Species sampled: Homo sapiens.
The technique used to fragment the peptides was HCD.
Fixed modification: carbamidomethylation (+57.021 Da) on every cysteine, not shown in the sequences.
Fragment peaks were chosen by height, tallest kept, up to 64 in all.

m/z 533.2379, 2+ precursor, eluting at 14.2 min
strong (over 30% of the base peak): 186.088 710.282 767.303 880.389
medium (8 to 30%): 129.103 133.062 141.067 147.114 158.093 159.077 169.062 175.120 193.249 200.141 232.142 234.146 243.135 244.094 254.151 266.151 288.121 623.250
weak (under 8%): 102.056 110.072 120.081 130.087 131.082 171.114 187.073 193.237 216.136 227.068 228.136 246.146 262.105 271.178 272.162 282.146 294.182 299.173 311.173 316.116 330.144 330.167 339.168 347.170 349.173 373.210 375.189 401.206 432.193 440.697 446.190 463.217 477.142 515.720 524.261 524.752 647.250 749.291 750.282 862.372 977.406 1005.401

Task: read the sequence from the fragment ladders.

The 2+ precursor ion, m/z 533.2379, has neutral mass 1064.461 Da.

Reading from the C-terminal end, the y series starts at water plus a proton (19.018):
y1 147.114: +128.096 = K
y2 234.146: +87.032 = S
y3 349.173: +115.027 = D
y4 463.217: +114.044 = N
y5 623.250: +160.033 = C(+57.02)
y6 710.282: +87.032 = S
y7 767.303: +57.021 = G
y8 880.389: +113.086 = L/I
Subtracting the last y ion from MH+: 185.08 = a gap, perhaps A + N, or G + Q

b series from the N-terminal end, starting value H+ (1.007):
b2 186.088: +185.081 = a gap, perhaps A + N, or G + Q
b3 299.173: +113.085 = L/I

Reading, N- to C-terminus: <185.081>LGSCNDSK (unresolved stretches are given as masses). Mass does not tell L from I, so L stands for either.

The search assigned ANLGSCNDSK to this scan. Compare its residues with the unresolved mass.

The gap of 185.081 is AN, calculated 185.080.
Its calculated mass is 1064.456 Da, and the precursor gives 1064.461.

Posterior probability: 0.99
What each peak is: y1-H2O = 129.103, y1-NH3 = 130.087, y1 = 147.114, a2 = 158.093, b2-NH3 = 169.062, LG internal = 171.114, b2 = 186.088, NL-CO internal = 200.141, y2-H2O = 216.136, NL internal = 228.136, y2 = 234.146, a3 = 271.178, b3-NH3 = 282.146, b3 = 299.173, b4-NH3 = 339.168, y3 = 349.173, y8^2+ = 440.697, y4-NH3 = 446.190, y4 = 463.217, SCND internal = 477.142, y5 = 623.250, y6 = 710.282, y7-H2O = 749.291, y7-NH3 = 750.282, y7 = 767.303, y8-H2O = 862.372, y8 = 880.389, y9-NH3 = 977.406